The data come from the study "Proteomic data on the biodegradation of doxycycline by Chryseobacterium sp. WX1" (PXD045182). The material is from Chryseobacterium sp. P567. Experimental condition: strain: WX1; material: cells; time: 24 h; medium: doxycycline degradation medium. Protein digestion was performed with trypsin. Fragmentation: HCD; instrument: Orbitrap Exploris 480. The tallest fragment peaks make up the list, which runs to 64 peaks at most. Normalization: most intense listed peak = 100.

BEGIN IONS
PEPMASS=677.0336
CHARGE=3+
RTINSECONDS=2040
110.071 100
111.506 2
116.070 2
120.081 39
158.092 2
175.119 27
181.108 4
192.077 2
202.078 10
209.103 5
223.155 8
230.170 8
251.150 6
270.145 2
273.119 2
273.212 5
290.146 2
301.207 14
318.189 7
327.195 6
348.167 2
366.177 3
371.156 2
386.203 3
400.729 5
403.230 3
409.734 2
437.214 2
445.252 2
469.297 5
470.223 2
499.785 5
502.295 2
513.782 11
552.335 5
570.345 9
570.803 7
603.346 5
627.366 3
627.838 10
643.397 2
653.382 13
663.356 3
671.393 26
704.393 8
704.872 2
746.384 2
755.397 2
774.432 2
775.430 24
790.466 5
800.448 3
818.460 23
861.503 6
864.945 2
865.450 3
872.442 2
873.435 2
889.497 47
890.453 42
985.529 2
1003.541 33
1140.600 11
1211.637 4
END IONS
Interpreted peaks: 110.071 -> imm. H, 889.497 -> b(7), 890.453 -> y(8), 120.081 -> imm. F, 1003.541 -> y(9), 175.119 -> y(1), 671.393 -> b(5), 775.430 -> y(7), 818.460 -> b(6), 301.207 -> b(1), 653.382 -> b(5)-H2O, 1140.600 -> y(10), 513.782 -> b(8)(2+), 627.838 -> b(10)(2+), 570.345 -> b(4), 704.393 -> y(6), 223.155 -> HL-CO internal, 230.170 -> cleaved tag, 570.803 -> y(10)(2+), 251.150 -> HL internal, 861.503 -> a(7), 469.297 -> b(3), 790.466 -> a(6), 209.103 -> AH internal, 552.335 -> b(4)-H2O, 273.212 -> a(1), 603.346 -> y(5), 1211.637 -> y(11), 181.108 -> AH-CO internal, 800.448 -> b(6)-H2O, 663.356 -> b(11)(2+), 403.230 -> y(3), 386.203 -> y(3)-NH3, 366.177 -> HLD internal, 865.450 -> y(16)(2+) 13C, 273.119 -> y(2)-NH3, 872.442 -> y(8)-H2O, 437.214 -> y(8)-NH3(2+), 643.397 -> a(5), 864.945 -> y(16)(2+), 502.295 -> y(4), 158.092 -> y(1)-NH3, 704.872 -> b(12)-H2O(2+), 985.529 -> y(9)-H2O, 873.435 -> y(8)-NH3, 755.397 -> b(13)-H2O(2+), 270.145 -> PAT internal, 290.146 -> y(2)
Proposed sequence: [+229.1629]-APATTFAHLDATTVLDR 0.99
Formula: C87[13C]4H146N23[15N]O28
Mass error: -2.6 ppm
Backbone bonds with an ion: 15 of 16
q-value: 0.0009
Neutral mass: 2028.079 Da